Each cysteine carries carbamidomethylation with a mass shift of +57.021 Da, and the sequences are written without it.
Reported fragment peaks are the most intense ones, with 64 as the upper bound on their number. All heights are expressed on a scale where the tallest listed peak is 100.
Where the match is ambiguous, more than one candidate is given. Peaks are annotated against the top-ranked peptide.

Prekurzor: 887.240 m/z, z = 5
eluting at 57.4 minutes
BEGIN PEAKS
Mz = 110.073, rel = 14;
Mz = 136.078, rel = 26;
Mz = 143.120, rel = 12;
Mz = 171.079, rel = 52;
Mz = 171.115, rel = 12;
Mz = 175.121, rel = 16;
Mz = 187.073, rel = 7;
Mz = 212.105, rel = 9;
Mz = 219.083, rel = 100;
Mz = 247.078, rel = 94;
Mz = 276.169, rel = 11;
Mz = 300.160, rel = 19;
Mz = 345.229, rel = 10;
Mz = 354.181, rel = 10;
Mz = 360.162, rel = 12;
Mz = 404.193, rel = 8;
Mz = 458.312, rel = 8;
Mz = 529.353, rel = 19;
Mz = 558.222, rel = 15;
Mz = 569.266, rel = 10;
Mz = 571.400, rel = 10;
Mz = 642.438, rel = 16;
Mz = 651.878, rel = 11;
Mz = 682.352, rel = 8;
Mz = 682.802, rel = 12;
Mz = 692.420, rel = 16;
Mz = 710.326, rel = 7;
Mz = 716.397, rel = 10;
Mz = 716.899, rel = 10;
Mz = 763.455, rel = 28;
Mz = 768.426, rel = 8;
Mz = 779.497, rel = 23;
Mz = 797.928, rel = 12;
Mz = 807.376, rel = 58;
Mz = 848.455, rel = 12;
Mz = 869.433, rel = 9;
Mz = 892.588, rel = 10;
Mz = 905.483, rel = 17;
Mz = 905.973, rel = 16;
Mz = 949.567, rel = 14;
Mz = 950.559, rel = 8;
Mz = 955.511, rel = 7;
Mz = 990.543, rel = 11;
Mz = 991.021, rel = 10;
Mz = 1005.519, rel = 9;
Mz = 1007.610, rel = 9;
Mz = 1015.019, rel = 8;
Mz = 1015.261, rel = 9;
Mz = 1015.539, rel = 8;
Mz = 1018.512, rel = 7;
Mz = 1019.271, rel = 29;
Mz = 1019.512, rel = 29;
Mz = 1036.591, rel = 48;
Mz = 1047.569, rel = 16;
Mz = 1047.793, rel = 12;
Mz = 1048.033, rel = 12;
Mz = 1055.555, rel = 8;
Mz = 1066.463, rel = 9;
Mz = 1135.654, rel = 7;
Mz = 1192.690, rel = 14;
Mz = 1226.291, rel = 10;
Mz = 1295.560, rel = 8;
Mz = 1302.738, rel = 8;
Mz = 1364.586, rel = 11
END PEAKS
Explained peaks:
  175.12 y1 +R
  345.23 y3 +LG
  458.31 y4 +I
  571.40 y5 +L
  642.44 y6 +A
  779.50 y7 +H
  892.59 y8 +I
  1007.61 y9 +D
  1302.74 y12 +GTH
  651.88 y12 2+
  716.40 y13 2+ +E
  797.93 y14 2+ +Y
  848.46 y15 2+ +T
  905.48 y16 2+ +N
  990.54 y18 2+ +AV
  247.08 b2 +DM
  360.16 b3 +L
  219.08 a2
  300.16 EAV internal
  110.07 H immonium
  136.08 Y immonium
  716.90 y13 2+ isotope
Ranking: {"DMLGGNGISDEYHVIRHAMNLEAVNTYEGTHDIHALILGR": "90%"}
Modified residues: none | Monoisotopic mass: 4431.1488 Da | From protein: Glutaryl-CoA dehydrogenase, mitochondrial (GCDH, Q92947) | Species: Homo sapiens | Precursor neutral mass: 4431.164 Da | Stretches of unproven order: D1-M2, G4-E22, A23-V24, G29-H31, L38-G39

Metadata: The origin of the sample is Homo sapiens. For digestion, trypsin was used. The spectra were recorded with HCD fragmentation.